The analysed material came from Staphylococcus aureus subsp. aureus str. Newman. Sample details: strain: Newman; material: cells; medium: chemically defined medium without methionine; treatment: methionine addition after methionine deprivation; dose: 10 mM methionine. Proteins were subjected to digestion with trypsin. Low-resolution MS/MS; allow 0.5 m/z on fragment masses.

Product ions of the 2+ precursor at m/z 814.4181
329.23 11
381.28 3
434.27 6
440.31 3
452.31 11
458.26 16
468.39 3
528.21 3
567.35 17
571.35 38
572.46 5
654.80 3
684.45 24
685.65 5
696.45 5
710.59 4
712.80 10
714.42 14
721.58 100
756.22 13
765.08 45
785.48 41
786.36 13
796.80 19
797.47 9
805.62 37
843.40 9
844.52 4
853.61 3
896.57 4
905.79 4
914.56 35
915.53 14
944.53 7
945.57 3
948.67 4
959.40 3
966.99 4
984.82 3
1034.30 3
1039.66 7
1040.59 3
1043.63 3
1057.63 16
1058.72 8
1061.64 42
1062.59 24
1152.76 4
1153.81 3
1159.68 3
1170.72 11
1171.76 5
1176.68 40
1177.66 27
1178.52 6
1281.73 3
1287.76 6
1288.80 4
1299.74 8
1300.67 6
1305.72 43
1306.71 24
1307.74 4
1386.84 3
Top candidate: VSK[Label:13C(6)15N(2)]EDFETILESGR[Label:13C(6)15N(4)]
Chance of being right: 0.99
Modified residues: a heavy SILAC label on K3 and a heavy SILAC label on R14 | Chemical formula: C57[13C]12H112N12[15N]6O26 | Error: -0.2 ppm | Matched intensity: 88% | Protein match: Putative NAD(P)H nitroreductase SAV2523 (SAV2523, Q99RB2) | Taxon: Staphylococcus aureus | Residues whose order the peaks leave open: G13-R14
What each peak is:
329.23 11 y_3
381.28 3 unassigned
434.27 6 b_4-H2O
440.31 3 y_4-H2O
452.31 11 b_4
458.26 16 y_4
468.39 3 unassigned
528.21 3 unassigned
567.35 17 b_5
571.35 38 y_5
572.46 5 y_5 M+1
654.80 3 unassigned
684.45 24 y_6
685.65 5 y_6 M+1
696.45 5 b_6-H2O
710.59 4 unassigned
712.80 10 unassigned
714.42 14 b_6
721.58 100 y_12++
756.22 13 unassigned
765.08 45 y_13++
785.48 41 y_7
786.36 13 y_7 M+1
796.80 19 unassigned
797.47 9 unassigned
805.62 37 p-H2O++
843.40 9 b_7
844.52 4 b_7 M+1
853.61 3 unassigned
896.57 4 y_8-H2O
905.79 4 unassigned
914.56 35 y_8
915.53 14 y_8 M+1
944.53 7 b_8
945.57 3 b_8 M+1
948.67 4 unassigned
959.40 3 unassigned
966.99 4 unassigned
984.82 3 unassigned
1034.30 3 unassigned
1039.66 7 b_9-H2O
1040.59 3 unassigned
1043.63 3 y_9-H2O
1057.63 16 b_9
1058.72 8 b_9 M+1
1061.64 42 y_9
1062.59 24 y_9 M+1
1152.76 4 b_10-H2O
1153.81 3 b_10-H2O M+1
1159.68 3 y_10-NH3
1170.72 11 b_10
1171.76 5 b_10 M+1
1176.68 40 y_10
1177.66 27 y_10 M+1
1178.52 6 unassigned
1281.73 3 b_11-H2O
1287.76 6 y_11-H2O
1288.80 4 y_11-H2O M+1
1299.74 8 b_11
1300.67 6 b_11 M+1
1305.72 43 y_11
1306.71 24 y_11 M+1
1307.74 4 unassigned
1386.84 3 b_12